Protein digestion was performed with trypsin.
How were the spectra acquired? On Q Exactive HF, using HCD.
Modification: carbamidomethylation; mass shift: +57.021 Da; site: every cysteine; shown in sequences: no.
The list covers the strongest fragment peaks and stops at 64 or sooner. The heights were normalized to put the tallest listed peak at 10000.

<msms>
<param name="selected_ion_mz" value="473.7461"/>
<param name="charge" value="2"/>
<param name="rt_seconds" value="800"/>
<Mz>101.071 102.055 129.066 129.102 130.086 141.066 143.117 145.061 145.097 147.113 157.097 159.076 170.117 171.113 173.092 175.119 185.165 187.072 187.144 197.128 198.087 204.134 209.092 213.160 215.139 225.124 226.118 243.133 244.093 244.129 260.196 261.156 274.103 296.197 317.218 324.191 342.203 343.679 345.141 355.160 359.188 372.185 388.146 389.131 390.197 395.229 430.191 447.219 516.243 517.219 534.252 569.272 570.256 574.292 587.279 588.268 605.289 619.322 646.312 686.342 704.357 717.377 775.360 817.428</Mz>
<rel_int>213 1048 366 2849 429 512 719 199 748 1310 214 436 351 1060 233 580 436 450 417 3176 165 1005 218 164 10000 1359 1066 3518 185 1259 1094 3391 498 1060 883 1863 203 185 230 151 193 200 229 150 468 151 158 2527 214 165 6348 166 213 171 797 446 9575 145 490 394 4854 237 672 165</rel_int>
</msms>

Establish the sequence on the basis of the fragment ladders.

The precursor m/z of 473.7461 at charge 2+ translates to a neutral mass of 945.478 Da.

y series read C-terminus first; origin at water plus a proton (19.018):
y1 147.113: +128.095 = K
y2 261.156: +114.043 = N
y3 390.197: +129.041 = E
y4 447.219: +57.022 = G
y5 534.252: +87.033 = S
y6 605.289: +71.037 = A
y7 704.357: +99.068 = V
MH+ - last y ion: 242.13 = a gap, perhaps E + L/I, or K + N

b ions: N-terminus first, starting mass one proton (1.007):
b2 243.133: +242.126 = a gap, perhaps E + L/I, or K + N
b3 342.203: +99.070 = V
b? 686.342: +344.139 = residues not identified by this step
From the final b ion to the full peptide (MH+, water subtracted): 242.13 = a gap, perhaps E + L/I, or K + N

Sequence with mass gaps: [242.126]VASGENK.

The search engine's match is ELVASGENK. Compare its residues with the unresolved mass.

EL weighs 242.127, for the gap of 242.126.
The peptide's calculated mass is 945.477 Da.

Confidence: almost certain
Peak annotations: 102.055 -> a1 | 129.102 -> y1-H2O | 130.086 -> y1-NH3 | 141.066 -> AS-H2O internal | 143.117 -> VA-CO internal | 145.061 -> SG internal | 147.113 -> y1 | 159.076 -> AS internal | 171.113 -> VA internal | 185.165 -> LV-CO internal | 187.072 -> GE internal | 213.160 -> LV internal | 215.139 -> a2 | 225.124 -> b2-H2O | 243.133 -> b2 | 244.093 -> EN internal | 244.129 -> y2-NH3 | 261.156 -> y2 | 274.103 -> SGE internal | 324.191 -> b3-H2O | 342.203 -> b3 | 343.679 -> y7-H2O 2+ | 345.141 -> ASGE internal | 372.185 -> y3-H2O | 388.146 -> SGEN internal | 390.197 -> y3 | 395.229 -> b4-H2O | 430.191 -> y4-NH3 | 447.219 -> y4 | 516.243 -> y5-H2O | 534.252 -> y5 | 587.279 -> y6-H2O | 588.268 -> y6-NH3 | 605.289 -> y6 | 686.342 -> b7 | 704.357 -> y7